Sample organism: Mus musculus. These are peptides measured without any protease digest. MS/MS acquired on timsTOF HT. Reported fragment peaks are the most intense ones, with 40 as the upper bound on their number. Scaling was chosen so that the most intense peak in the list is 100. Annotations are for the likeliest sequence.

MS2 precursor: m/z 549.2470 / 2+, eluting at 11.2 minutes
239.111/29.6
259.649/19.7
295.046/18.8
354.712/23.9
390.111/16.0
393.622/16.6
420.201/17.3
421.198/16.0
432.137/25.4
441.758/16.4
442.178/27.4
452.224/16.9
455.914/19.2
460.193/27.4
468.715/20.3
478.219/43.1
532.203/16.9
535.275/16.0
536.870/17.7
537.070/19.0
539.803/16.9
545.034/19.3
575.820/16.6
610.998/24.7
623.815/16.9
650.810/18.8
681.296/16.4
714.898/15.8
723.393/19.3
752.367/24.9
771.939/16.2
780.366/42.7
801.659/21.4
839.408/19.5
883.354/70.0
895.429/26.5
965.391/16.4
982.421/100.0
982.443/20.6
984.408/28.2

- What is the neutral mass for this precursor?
  By the relation M = (m/z − 1.00728) × 2, M is 1096.479 Da.

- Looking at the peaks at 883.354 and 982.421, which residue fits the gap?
  The two peaks differ by 99.067; this matches valine (V), residue mass 99.068.

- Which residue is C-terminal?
  Proline [P].

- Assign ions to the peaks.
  {"y(9)": 895.429, "y(10)": 982.443, "b(5)": 432.137, "b(9)": 883.354, "b(9)²⁺": 442.178, "b(10)": 982.421, "b(10)-NH3": 965.391, "VTHN internal": 452.224}

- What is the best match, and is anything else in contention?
  1. DSGDGVTHNVP | confident, 99%